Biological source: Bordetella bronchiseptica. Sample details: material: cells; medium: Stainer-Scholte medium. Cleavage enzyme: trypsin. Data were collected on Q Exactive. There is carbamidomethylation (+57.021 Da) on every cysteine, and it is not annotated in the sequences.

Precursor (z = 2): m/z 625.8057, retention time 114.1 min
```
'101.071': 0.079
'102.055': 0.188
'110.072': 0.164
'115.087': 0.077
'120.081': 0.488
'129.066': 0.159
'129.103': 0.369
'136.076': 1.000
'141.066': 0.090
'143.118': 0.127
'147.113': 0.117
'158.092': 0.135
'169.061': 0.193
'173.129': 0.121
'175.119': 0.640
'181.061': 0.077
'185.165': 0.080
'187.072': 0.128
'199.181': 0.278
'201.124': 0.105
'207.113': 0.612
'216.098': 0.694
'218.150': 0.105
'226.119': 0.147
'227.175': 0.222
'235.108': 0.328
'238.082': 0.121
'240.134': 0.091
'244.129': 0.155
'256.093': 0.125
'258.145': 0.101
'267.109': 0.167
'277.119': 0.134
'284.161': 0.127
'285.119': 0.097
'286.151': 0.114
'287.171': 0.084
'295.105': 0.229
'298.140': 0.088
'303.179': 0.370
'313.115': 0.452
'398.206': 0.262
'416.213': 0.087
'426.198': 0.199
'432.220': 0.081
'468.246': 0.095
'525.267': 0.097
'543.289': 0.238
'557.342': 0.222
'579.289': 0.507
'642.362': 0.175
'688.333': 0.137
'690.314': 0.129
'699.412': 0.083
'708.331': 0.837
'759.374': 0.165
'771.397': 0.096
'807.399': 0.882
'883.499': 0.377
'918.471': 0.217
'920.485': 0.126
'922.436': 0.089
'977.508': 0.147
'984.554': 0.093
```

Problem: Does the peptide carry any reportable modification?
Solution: Modifications to report: none.

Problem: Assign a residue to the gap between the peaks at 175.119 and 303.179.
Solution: The peaks are 128.060 apart, matching glutamine (Q) with residue mass 128.059.

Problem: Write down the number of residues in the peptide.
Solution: It has 11 residues.

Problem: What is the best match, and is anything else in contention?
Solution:
1. EGSGLVEFEQR (0.99)

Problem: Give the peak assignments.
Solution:
175.119	y1
303.179	y2
432.220	y3
579.289	y4
708.331	y5
807.399	y6
920.485	y7
977.508	y8
187.072	b2
158.092	y1-NH3
286.151	y2-NH3
169.061	b2-H2O
256.093	b3-H2O
313.115	b4-H2O
426.198	b5-H2O
525.267	b6-H2O
102.055	a1
240.134	int. SGL-H2O
258.145	int. SGL
277.119	int. EF
101.071	imm(Q)
120.081	imm(F)

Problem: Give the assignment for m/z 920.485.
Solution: The signal at m/z 920.485 is annotated y7: the last 7 residues (LVEFEQR), charge 1+.

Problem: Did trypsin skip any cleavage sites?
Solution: Zero missed sites.

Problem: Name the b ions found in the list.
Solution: b2.

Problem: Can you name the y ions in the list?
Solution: y1, y2, y3, y4, y5, y6, y7 and y8.